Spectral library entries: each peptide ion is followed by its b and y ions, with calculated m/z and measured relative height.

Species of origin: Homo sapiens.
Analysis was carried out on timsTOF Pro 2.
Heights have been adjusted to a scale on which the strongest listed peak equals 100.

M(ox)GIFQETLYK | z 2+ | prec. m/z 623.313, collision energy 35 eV
310.176, 39 y2+; 318.148, 100 b3+; 423.260, 29 y3+; 524.308, 73 y4+; 593.275, 48 b5+; 653.350, 36 y5+; 781.409, 49 y6+; 823.365, 28 b7+; 928.477, 78 y7+; 936.450, 10 b8+;
1041.562, 27 y8+; 1098.583, 27 y9+

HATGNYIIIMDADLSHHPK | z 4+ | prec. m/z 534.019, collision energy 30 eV
367.172, 58 b4+; 381.224, 60 y3+; 481.215, 100 b5+; 510.249, 33 y9++; 518.283, 44 y4+; 575.769, 96 y10++; 605.315, 50 y5+; 632.311, 53 y11++; 644.279, 96 b6+; 688.853, 49 y12++;
718.399, 42 y6+; 745.395, 58 y13++; 757.363, 60 b7+; 833.426, 46 y7+; 870.447, 48 b8+; 904.464, 18 y8+; 912.459, 35 y16++; 983.531, 58 b9+; 1019.490, 73 y9+; 1150.531, 44 y10+;
1263.615, 47 y11+

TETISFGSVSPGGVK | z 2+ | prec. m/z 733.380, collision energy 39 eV
231.098, 20 b2+; 332.145, 29 b3+; 360.224, 21 y4+; 445.229, 22 b4+; 457.277, 43 y5+; 532.261, 18 b5+; 544.309, 43 y6+; 643.377, 26 y7+; 679.330, 15 b6+; 730.409, 46 y8+;
736.351, 16 b7+; 787.431, 100 y9+; 922.452, 5 b9+; 934.499, 69 y10+; 1009.484, 14 b10+; 1021.531, 80 y11+; 1106.536, 19 b11+; 1134.615, 26 y12+; 1220.579, 9 b13+; 1235.663, 14 y13+

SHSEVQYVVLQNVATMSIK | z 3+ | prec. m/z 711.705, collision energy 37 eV
312.130, 83 b3+; 465.719, 60 b8++; 540.241, 23 b5+; 579.317, 100 y5+; 650.354, 22 y6+; 668.300, 66 b6+; 692.846, 97 b12++; 749.423, 51 y7+; 797.437, 99 y14++; 831.363, 55 b7+;
863.466, 60 y8+; 930.432, 72 b8+; 991.524, 10 y9+; 1029.500, 46 b9+; 1104.608, 32 y10+; 1142.584, 39 b10+; 1302.745, 58 y12+

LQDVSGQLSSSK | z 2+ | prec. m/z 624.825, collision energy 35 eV
357.177, 89 b3+; 408.209, 81 y4+; 521.293, 100 y5+; 600.299, 44 b6+; 649.352, 72 y6+; 706.373, 78 y7+; 793.405, 98 y8+; 841.441, 42 b8+; 892.473, 93 y9+; 1007.500, 54 y10+;
1135.559, 78 y11+

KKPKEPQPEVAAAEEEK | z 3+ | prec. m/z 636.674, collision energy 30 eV
354.250, 52 b3+; 354.724, 100 b6++; 418.753, 35 b7++; 423.714, 69 y8++; 531.801, 81 b9++; 536.761, 84 y10++; 581.335, 37 b10++; 605.278, 36 y5+; 616.854, 76 b11++; 652.372, 79 b12++;
676.315, 42 y6+; 747.352, 44 y7+; 826.412, 68 y15++; 836.499, 53 b7+; 846.420, 42 y8+; 890.460, 41 y16++; 975.463, 31 y9+; 1072.516, 47 y10+; 1426.670, 40 y13+